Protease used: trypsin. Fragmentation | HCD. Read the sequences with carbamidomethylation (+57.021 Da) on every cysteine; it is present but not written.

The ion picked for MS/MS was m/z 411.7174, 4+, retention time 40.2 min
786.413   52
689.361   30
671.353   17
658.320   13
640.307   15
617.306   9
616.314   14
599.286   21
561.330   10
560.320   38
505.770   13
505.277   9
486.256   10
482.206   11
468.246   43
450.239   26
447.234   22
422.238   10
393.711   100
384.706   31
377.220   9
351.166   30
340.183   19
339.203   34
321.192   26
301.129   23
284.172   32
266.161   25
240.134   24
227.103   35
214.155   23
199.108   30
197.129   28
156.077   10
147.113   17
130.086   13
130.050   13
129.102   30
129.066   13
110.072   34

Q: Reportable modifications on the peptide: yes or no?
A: None.

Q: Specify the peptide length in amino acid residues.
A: Peptide length = 13 residues.

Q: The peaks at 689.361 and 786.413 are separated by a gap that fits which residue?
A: The residue mass of proline (P) is 97.053, which matches the gap of 97.052.

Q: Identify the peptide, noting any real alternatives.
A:
#1 EKVEMQLPELYHK (prob. 0.99)

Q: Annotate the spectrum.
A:
y6^2: 393.71
y6: 786.41
b4-18: 468.25
y4: 560.32
internal PE: 227.10
b3-18: 339.20
imm. H: 110.07
y2: 284.17
y6-18^2: 384.71
y5: 689.36
y1-18: 129.10
internal PE-28: 199.11
y2-18: 266.16
b2-18: 240.13
internal YH: 301.13
y3: 447.23
b5-18: 599.29
b3-17: 340.18
y5-18: 671.35
y1: 147.11
internal PELYH: 640.31
y1-17: 130.09
y8-17^2: 505.77
b4: 486.26
y8-18^2: 505.28

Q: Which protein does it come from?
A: Voltage-gated potassium channel subunit beta-3 (KCNAB3, O43448), residues 264 to 276.